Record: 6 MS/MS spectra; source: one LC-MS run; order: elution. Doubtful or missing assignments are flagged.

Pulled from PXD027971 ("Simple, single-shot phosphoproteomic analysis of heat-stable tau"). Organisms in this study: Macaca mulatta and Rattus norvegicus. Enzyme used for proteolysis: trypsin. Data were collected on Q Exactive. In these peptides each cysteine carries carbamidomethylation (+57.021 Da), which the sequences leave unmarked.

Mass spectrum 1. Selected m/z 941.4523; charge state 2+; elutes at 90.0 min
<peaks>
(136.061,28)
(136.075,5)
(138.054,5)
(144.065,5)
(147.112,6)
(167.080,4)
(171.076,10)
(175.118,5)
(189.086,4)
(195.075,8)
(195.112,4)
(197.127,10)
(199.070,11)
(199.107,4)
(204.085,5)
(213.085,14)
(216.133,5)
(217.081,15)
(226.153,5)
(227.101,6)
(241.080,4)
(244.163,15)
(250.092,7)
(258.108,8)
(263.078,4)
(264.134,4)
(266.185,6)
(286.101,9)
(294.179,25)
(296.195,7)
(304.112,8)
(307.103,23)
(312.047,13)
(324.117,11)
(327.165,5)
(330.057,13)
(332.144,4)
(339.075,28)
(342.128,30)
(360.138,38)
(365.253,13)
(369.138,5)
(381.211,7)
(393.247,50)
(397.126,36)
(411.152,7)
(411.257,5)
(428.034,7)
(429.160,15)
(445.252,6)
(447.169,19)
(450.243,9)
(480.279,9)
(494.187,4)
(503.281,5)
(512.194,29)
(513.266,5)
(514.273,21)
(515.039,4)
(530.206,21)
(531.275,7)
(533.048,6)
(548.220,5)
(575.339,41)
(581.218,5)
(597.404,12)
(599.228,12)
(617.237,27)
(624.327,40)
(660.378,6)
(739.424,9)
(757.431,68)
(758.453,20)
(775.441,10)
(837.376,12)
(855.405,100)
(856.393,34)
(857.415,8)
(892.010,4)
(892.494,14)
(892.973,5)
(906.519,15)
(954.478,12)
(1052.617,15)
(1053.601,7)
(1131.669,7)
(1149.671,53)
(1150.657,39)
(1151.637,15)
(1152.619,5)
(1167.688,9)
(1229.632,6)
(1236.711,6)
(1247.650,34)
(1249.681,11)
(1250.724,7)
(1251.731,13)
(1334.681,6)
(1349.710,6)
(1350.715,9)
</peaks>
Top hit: [Acetyl]-TSESTSPPVVPPLHS[Phospho]PK (0.99)
What each peak is: y7 at 855.405, y7-H3PO4 at 757.431, y11-H3PO4 at 1149.671, internal PPVV at 393.247, y11-H3PO4(2+) at 575.339, y11(2+) at 624.327, b3 at 360.138, y11 at 1247.650, b3-H2O at 342.128, b6-H2O at 617.237, internal PPV at 294.179, b5-H2O at 530.206, b4 at 447.169, b4-H2O at 429.160, y10-H3PO4 at 1052.617, internal SE at 217.081, y2 at 244.163, b2-H2O at 213.085, y8 at 954.478, internal SE-H2O at 199.070, internal PV at 197.127, internal ST-H2O at 171.076, internal SES-H2O at 286.101, y4-H3PO4 at 450.243, internal SES at 304.112, internal PVV at 296.195, internal SPPV at 381.211, internal PPLH at 445.252, y12-H3PO4 at 1236.711, y6-H3PO4 at 660.378, y11-H2O at 1229.632, y1 at 147.112, b13 at 1334.681, b5 at 548.220, b1 at 144.065, y2-H2O at 226.153, a3 at 332.144, internal PP at 195.112, internal ST at 189.086

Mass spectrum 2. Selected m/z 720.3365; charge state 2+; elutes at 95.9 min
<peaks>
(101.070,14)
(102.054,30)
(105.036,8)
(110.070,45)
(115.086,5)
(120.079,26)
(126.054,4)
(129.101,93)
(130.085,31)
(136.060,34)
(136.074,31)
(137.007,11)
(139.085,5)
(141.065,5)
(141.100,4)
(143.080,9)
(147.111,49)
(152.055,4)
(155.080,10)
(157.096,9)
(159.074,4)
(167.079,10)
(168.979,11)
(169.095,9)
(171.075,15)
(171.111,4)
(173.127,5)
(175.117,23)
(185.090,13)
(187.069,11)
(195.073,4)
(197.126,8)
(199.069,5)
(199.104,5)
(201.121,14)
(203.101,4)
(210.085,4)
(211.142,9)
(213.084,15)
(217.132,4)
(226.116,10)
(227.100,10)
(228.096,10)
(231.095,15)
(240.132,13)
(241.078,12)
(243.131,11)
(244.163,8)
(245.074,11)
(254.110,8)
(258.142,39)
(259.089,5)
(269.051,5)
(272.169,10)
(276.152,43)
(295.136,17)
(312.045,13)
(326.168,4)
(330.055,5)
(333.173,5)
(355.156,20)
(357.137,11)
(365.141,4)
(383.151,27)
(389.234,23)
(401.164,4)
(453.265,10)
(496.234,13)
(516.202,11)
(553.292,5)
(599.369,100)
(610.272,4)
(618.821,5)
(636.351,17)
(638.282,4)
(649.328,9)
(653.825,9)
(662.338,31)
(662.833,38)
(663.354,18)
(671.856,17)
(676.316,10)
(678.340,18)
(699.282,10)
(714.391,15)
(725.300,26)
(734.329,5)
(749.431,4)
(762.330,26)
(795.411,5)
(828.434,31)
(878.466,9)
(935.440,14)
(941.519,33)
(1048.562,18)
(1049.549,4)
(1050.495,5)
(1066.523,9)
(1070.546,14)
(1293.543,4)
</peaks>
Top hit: S[Phospho]TTELNDPLIEK (0.75); else ST[Phospho]TELNDPLIEK (0.25)
Positional isomers that this scan does not fully resolve.
What each peak is (top candidate): y5 at 599.369, y1-H2O at 129.101, y1 at 147.111, y2 at 276.152, y2-H2O at 258.142, y8 at 941.519, y1-NH3 at 130.085, y7 at 828.434, immonium E at 102.054, y3 at 389.234, b2-H3PO4 at 171.075, y6 at 714.391, internal PLIE at 453.265, b10-H3PO4 at 1066.523, b2 at 269.051, internal DPL at 326.168, b4-H3PO4 at 401.164, b11 at 1293.543

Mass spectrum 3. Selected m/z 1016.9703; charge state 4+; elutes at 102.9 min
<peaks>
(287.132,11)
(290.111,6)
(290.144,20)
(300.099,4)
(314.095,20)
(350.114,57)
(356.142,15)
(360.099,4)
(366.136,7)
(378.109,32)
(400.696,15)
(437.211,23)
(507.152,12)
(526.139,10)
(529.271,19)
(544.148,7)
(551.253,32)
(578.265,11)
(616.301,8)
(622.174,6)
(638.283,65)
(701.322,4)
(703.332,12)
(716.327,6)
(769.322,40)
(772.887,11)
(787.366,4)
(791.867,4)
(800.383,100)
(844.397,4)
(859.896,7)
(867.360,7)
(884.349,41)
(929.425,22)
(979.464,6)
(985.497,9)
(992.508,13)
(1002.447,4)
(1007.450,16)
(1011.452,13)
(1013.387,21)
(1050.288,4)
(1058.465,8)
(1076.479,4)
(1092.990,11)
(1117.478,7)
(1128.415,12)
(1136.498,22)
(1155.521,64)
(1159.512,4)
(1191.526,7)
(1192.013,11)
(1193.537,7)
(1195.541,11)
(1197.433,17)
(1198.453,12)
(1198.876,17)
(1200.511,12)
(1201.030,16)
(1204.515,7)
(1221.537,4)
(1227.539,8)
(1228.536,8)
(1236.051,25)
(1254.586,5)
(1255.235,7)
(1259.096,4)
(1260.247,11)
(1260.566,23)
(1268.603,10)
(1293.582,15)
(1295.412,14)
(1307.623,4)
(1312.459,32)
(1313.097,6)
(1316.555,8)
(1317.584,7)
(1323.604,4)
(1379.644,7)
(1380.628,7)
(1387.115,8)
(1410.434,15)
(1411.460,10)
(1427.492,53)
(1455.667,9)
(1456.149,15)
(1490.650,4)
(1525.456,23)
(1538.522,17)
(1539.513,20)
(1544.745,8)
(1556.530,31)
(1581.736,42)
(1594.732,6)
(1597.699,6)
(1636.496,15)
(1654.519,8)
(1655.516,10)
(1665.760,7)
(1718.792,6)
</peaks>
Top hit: ASQPSPPAHEAGYSTLAQSYTSDHPSELPEEPSSPQER (0.99)
What each peak is: y7 at 800.383, b13-H2O(2+) at 638.283, y10 at 1155.521, y14 at 1581.736, b6-NH3 at 551.253, y22(2+) at 1236.051, b9(2+) at 437.211, y20(2+) at 1136.498, y8 at 929.425, y4 at 529.271, y33(3+) at 1198.876, y7(2+) at 400.696, b13 at 1293.582, internal PEE at 356.142, y18(2+) at 1011.452, y21(2+) at 1200.511, y6 at 703.332, y10(2+) at 578.265, y19(2+) at 1092.990, b3 at 287.132, y35(3+) at 1260.247, y21-NH3(2+) at 1192.013, y11 at 1268.603, b28(2+) at 1455.667, y22-NH3(2+) at 1227.539, y9 at 1058.465, y5 at 616.301, y21-H2O(2+) at 1191.526, y12-H2O at 1379.644, b17 at 1665.760, y15(2+) at 859.896, b14 at 1380.628, b16 at 1594.732, y15 at 1718.792, b10 at 1002.447

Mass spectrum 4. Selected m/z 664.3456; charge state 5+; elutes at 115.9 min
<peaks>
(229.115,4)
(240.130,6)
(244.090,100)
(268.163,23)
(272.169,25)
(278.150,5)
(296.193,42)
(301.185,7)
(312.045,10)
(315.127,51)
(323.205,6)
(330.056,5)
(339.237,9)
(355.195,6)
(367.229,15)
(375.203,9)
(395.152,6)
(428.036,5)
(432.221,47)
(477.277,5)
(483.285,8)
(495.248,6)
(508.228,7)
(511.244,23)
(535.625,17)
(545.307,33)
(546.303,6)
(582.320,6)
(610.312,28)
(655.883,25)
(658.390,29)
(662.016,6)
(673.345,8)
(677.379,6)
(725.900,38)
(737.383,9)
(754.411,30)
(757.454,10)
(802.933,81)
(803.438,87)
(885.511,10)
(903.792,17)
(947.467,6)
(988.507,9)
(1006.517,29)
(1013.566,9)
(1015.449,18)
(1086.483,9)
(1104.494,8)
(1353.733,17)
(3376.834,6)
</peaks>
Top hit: DQAPVVPGSLKGQS[Phospho]PTAPGPPKDQGAVLLGPMK (0.80); else DQAPVVPGS[Phospho]LKGQSPTAPGPPKDQGAVLLGPMK (0.10); else DQAPVVPGSLKGQSPT[Phospho]APGPPKDQGAVLLGPMK (0.05)
Positional isomers that this scan does not fully resolve.
What each peak is (top candidate): b2 at 244.090, y16(2+) M+1 at 803.438, y16(2+) at 802.933, b3 at 315.127, y4 at 432.221, internal PVV at 296.193, y14(2+) at 725.900, y5 at 545.307, y15(2+) at 754.411, y6 at 658.390, b6 at 610.312, b5 at 511.244, internal APV at 268.163, y13 at 1353.733, y16(3+) at 535.625, internal APVV at 367.229, y9 at 885.511, y7 at 757.454, y10 at 1013.566, y3 at 375.203, internal PGSLK at 483.285, y13(2+) at 677.379, b4-NH3 at 395.152, b10-NH3 at 947.467, a6 at 582.320, internal PGSL at 355.195, internal PPK at 323.205, internal PGPPK at 477.277, y2 at 278.150

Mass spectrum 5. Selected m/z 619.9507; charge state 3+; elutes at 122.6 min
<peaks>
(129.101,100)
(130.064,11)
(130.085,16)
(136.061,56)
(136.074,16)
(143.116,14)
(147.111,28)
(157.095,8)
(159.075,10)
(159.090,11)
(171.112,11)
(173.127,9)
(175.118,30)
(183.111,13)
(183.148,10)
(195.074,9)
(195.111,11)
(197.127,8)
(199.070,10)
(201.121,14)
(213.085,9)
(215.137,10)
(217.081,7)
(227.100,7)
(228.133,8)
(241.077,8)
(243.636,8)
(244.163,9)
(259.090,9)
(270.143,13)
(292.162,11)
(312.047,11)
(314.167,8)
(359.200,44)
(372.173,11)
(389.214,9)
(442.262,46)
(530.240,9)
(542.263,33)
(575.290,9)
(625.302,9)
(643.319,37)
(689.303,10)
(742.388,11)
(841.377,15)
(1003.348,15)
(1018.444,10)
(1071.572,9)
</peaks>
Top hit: TGLEELVLSEM[Oxidation]NS[Phospho]PSR (0.99)
What each peak is: y3 at 359.200, b6 at 643.319, y5-H3PO4 at 542.263, y1 at 175.118, y8 at 1003.348, y14-H2O(2+) at 841.377, internal LEE at 372.173, b7 at 742.388, y9-H3PO4 at 1018.444, b2 at 159.075, y6-H3PO4 at 689.303, b5 at 530.240, a3 at 244.163

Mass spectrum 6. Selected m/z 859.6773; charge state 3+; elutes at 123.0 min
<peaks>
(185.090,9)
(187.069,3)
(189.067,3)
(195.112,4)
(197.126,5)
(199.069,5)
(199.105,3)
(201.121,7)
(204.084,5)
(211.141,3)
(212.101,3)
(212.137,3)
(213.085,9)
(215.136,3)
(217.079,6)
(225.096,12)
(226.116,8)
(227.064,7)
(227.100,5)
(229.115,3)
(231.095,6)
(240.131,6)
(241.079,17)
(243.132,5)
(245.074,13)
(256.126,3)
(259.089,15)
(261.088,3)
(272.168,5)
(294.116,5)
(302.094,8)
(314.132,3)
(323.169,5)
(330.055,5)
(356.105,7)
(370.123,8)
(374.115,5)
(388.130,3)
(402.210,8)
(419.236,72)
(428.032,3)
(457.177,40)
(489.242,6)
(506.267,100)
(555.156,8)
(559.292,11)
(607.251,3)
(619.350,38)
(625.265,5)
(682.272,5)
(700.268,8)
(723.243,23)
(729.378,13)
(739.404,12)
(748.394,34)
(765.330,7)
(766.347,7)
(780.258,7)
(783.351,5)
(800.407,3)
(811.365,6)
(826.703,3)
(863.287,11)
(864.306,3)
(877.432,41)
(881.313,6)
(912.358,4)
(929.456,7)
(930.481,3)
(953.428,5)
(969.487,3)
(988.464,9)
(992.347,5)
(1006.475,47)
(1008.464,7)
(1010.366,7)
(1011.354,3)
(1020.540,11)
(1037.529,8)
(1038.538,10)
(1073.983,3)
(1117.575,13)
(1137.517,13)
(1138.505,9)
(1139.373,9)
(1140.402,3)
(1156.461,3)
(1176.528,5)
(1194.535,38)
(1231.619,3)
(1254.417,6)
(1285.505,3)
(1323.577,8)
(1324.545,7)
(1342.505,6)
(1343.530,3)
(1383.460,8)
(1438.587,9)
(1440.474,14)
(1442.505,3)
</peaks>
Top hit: HSS[Phospho]YPAGTEEDEGMEEELSPFR (0.90); else HS[Phospho]SYPAGTEEDEGMEEELSPFR (0.05)
Positional isomers that this scan does not fully resolve.
What each peak is (top candidate): y4 at 506.267, y3 at 419.236, y8 at 1006.475, y7 at 877.432, b4-H3PO4 at 457.177, y5 at 619.350, y10 at 1194.535, y6 at 748.394, b6 at 723.243, internal EE-H2O at 241.079, internal EE at 259.089, b13 at 1440.474, y9 at 1137.517, internal ED at 245.074, b2 at 225.096, internal TE-H2O at 213.085, y8-H2O at 988.464, y12 at 1438.587, internal SP at 185.090, y3-NH3 at 402.210, b12 at 1383.460, y11 at 1323.577, b4 at 555.156, internal PAG at 226.116, internal DEG at 302.094, internal EEE-H2O at 370.123, internal LS at 201.121, internal EED-H2O at 356.105, internal ED-H2O at 227.064, b7 at 780.258, b11 at 1254.417, internal TE at 231.095, b13-H3PO4 at 1342.505, y4-NH3 at 489.242, internal ED-CO at 217.079, b8 at 881.313, b6-H3PO4 at 625.265, b9-H2O at 992.347, internal EED at 374.115, internal EL at 243.132, b3-H3PO4 at 294.116, y10-H2O at 1176.528, internal GM at 189.067, internal EG at 187.069, internal EEE at 388.130, internal EL-CO at 215.136, internal ME at 261.088